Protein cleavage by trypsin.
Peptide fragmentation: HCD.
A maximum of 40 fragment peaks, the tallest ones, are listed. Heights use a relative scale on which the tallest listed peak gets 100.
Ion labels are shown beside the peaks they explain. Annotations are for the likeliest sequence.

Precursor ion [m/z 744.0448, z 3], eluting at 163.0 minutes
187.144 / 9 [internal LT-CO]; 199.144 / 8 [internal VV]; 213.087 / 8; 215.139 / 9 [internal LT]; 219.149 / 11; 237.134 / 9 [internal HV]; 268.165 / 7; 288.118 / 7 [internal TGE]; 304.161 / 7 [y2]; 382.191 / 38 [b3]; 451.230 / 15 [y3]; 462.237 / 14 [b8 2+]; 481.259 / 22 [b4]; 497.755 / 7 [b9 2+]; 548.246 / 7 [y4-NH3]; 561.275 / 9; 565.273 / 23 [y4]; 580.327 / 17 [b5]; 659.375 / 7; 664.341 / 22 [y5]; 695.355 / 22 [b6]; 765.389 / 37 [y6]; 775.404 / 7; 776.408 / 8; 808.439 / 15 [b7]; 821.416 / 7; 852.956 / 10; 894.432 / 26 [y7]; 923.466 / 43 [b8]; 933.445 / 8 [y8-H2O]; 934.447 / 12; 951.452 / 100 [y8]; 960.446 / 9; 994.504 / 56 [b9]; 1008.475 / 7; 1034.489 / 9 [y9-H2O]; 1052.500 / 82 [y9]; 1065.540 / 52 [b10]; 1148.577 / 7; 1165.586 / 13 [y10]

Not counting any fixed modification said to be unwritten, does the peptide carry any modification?
None.

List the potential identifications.
MIHVVDLDAALTGETVNFER
Posterior probability: 99%

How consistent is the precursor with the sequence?
We calculate m/z 744.0439, so the error is +1.2 ppm.

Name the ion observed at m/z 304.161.
The peak at m/z 304.161 is assigned to y2, which represents the last 2 residues (ER), charge 1+.

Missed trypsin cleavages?
No.